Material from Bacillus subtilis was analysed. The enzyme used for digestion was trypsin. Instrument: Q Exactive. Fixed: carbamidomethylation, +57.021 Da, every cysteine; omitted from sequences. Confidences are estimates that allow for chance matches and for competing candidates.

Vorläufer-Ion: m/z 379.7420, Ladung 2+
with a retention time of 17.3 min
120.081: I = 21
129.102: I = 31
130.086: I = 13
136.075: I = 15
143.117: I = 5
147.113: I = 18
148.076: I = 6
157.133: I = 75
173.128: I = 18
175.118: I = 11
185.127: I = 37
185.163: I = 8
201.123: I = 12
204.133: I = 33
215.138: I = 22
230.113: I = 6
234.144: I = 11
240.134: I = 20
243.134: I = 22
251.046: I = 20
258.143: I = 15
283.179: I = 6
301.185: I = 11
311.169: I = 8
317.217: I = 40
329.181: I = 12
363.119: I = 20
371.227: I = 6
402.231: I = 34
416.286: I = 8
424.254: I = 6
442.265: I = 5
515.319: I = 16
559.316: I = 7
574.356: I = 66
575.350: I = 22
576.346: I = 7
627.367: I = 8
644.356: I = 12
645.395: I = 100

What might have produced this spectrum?
IAGTVLGK (prob. 0.99)

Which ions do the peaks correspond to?
| m/z | ion |
|---|---|
| 645.395 | y7+ |
| 157.133 | a2+ |
| 574.356 | y6+ |
| 317.217 | y3+ |
| 185.127 | b2+ |
| 204.133 | y2+ |
| 129.102 | y1-H2O+ |
| 240.134 | internal GTV-H2O |
| 173.128 | internal TV-CO |
| 147.113 | y1+ |
| 258.143 | internal GTV |
| 130.086 | y1-NH3+ |
| 201.123 | internal TV |
| 329.181 | internal AGTV |
| 416.286 | y4+ |
| 424.254 | b5-H2O+ |
| 230.113 | internal AGT |
| 371.227 | p-NH3++ |
| 442.265 | b5+ |

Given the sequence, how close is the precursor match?
Using the theoretical m/z of 379.7422, one obtains an error of -0.5 ppm.

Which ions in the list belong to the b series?
b2 and b5.

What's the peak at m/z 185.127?
The signal at m/z 185.127 is annotated b2+: the first 2 residues (IA), charge 1+.

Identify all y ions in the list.
y1, y2, y3, y4, y6 and y7.